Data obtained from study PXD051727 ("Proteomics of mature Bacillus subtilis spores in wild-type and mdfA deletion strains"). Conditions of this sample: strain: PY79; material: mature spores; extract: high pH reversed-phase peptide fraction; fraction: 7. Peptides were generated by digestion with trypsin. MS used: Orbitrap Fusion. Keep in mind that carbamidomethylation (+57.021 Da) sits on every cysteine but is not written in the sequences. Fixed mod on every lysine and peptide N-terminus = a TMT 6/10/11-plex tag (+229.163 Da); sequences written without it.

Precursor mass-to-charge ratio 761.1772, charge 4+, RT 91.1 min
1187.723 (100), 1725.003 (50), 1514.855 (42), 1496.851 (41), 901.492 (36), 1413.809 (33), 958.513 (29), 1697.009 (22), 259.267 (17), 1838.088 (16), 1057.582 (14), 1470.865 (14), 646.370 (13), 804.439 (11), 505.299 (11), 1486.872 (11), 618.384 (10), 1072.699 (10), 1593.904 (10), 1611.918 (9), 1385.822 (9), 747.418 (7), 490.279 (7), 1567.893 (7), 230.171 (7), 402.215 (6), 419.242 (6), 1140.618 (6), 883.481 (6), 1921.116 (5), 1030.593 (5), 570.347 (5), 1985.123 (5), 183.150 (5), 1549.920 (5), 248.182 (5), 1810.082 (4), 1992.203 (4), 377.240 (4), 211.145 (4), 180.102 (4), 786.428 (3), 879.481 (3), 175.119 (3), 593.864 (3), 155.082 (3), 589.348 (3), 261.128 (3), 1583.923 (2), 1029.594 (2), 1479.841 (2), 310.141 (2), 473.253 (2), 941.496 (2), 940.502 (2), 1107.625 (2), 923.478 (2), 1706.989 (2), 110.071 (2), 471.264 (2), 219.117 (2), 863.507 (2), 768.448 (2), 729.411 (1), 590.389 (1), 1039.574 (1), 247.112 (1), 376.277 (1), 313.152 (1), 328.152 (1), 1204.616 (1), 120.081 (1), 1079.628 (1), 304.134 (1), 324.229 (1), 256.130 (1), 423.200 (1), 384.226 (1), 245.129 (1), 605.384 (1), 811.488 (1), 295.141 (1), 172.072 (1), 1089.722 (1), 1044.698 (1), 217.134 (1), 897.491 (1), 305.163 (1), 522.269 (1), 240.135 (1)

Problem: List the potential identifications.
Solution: FQLPKDPETPIIM(+15.99)VGPGTGVAPFR
Confidence: very high, 99%
Next best: -

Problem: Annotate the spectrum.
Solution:
ion	m/z
immonium F	120.081
internal GP	155.082
y1	175.119
internal LP-CO	183.150
internal LP	211.145
internal PF-CO	217.134
internal M(+15.99)V-CO	219.117
cleaved tag	230.171
internal PF	245.129
internal M(+15.99)V	247.112
internal PGT	256.130
internal IM(+15.99)	261.128
internal M(+15.99)VG	304.134
y2-NH3	305.163
internal PET-H2O	310.141
internal GPGT	313.152
internal PII	324.229
internal PET	328.152
b1	377.240
y3-NH3	402.215
y3	419.242
internal PIIM(+15.99)	471.264
y4-NH3	473.253
y4	490.279
b2	505.299
internal PKD	570.347
y5	589.348
a3	590.389
b3	618.384
y6	646.370
y7-H2O	729.411
y7	747.418
y8-H2O	786.428
y8	804.439
y9-H2O	883.481
internal PKDPET	897.491
y9	901.492
y10-H2O	940.502
y10-NH3	941.496
y10	958.513
y11-H2O	1039.574
a5	1044.698
y11	1057.582
b5	1072.699
y12-CH4SO	1140.618
b6	1187.723
y12	1204.616
a8	1385.822
b8	1413.809
a9	1486.872
b9-H2O	1496.851
b9	1514.855
a10	1583.923
b10-H2O	1593.904
b10	1611.918
a11	1697.009
b11-H2O	1706.989
b11	1725.003
b12	1838.088
b13-CH4SO	1921.116
b13	1985.123

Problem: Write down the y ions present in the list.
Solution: y1, y3, y4, y5, y6, y7, y8, y9, y10, y11 and y12.

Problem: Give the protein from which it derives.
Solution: Bifunctional cytochrome P450/NADPH--P450 reductase 1 (cypD, O08394), residues 901 to 924.